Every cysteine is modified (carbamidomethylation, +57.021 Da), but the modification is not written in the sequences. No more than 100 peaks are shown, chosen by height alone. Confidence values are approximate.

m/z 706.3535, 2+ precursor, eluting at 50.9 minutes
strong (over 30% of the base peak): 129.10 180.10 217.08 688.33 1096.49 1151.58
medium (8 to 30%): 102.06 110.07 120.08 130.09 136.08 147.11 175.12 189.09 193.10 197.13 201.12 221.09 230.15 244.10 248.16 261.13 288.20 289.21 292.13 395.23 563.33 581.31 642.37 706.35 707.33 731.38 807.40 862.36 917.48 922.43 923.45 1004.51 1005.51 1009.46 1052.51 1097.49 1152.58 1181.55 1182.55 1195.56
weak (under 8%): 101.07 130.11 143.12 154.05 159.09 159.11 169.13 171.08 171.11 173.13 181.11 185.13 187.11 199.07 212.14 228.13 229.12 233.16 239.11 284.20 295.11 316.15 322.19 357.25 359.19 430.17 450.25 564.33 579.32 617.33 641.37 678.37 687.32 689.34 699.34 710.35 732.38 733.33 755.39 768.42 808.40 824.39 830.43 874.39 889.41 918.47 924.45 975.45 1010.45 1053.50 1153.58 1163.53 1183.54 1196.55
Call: LM[Oxidation]FSSVNSNLQR
Probability: 90%
Alternatives: nothing close
Modifications: oxidation on M2; Elemental formula: C59H98N18O20S; Calculated mass: 1410.6925 Da; Cleavages seen: 6 of 11; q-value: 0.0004; Species: Homo sapiens; Neutral mass: 1410.692 Da
Fragment matches:
175.12,y1
617.33,y5
731.38,y6
917.48,y8
1004.51,y9
1151.58,y10
261.13,b2
197.13,b2-CH4SO
706.35,precursor++
101.07,immonium Q
120.08,immonium F
1005.51,y9 isotope
1152.58,y10 isotope
1153.58,y10 2nd isotope
Another precursor seems to contribute: TKEEVNEWFTK, charge 2, m/z 705.85; its peaks: y1 147.11, b2 230.15, y2 248.16, b3 359.19, y3 395.23, y4 581.31, y6 824.39, y8 1052.51, y9 1181.55

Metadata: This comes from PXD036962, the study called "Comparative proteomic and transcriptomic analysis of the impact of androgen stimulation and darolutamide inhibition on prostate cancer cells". The sample is from Homo sapiens. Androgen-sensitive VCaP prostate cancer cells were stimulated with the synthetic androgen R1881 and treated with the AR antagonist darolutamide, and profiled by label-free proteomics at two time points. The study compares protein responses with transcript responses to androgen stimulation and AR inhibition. Sample conditions: strain: VCaP; material: prostate cancer cell line. The sample was digested using trypsin. Fragment spectra were generated by HCD and measured on Q Exactive Plus.